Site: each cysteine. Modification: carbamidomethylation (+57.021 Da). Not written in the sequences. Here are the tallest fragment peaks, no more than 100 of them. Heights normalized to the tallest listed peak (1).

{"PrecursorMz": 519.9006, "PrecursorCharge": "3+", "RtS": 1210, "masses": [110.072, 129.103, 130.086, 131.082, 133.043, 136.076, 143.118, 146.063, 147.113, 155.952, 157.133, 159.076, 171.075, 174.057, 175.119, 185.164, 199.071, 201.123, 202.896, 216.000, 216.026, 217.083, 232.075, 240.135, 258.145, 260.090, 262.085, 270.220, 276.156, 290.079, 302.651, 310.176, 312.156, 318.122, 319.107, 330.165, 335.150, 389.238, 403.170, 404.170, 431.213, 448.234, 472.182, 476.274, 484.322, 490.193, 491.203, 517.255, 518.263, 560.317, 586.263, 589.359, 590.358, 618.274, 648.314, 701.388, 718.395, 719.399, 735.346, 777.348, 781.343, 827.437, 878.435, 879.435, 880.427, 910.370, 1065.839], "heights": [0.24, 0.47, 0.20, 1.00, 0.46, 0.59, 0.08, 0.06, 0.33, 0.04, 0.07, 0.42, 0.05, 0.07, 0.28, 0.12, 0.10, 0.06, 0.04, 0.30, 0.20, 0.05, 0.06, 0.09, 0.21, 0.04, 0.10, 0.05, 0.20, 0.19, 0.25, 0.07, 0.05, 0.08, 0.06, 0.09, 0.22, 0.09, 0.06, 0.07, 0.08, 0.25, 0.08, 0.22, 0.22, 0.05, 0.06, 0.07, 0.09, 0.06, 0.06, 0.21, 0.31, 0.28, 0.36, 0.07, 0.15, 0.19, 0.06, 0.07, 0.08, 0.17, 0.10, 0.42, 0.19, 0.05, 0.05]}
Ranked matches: {"KETSGDYEEALCR": "99%"}
Mods: only the fixed ones
Chemical formula: C63H100N18O26S
Monoisotopic mass: 1556.6777 Da
Matched intensity: 28%
Bond coverage: 7 of 12
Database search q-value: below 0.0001
Protein's organism: Echinococcus multilocularis
Measured neutral mass: 1556.680 Da
Residues the ladder does not order: K1-E2, T3-D6, E9-A10
Peak labels: 133.043: C(cam) immonium; 136.076: Y immonium; 175.119: y1; 240.135: b2-H2O; 258.145: b2; 260.090: internal-SGD; 318.122: y2-NH3; 335.150: y2; 431.213: y3-NH3; 448.234: y3; 618.274: b6; 648.314: y5; 777.348: y6; 781.343: b7; 910.370: b8
Likely also present: SACELSIEK/2 at m/z 518.75, with 147.113: y1; 159.076: b2; 276.156: y2; 319.107: b3; 389.238: y3; 476.274: y4; 589.359: y5; 718.395: y6; 878.435: y7

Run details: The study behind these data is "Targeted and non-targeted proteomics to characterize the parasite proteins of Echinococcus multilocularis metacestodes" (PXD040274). Taxon: Echinococcus multilocularis. Vesicle tissue lysed in 8 M urea, reduced, alkylated, short SDS-PAGE, lane cut into five slices, in-gel trypsin digestion; nanoLC C18 40-min gradient on Q Exactive, data-dependent top-10 label-free acquisition. Recorded for this sample: material: metacestode vesicle tissue; method: nanoLC C18, Q Exactive, data-dependent label-free. The proteins were cleaved with trypsin. Precursors were fragmented using HCD.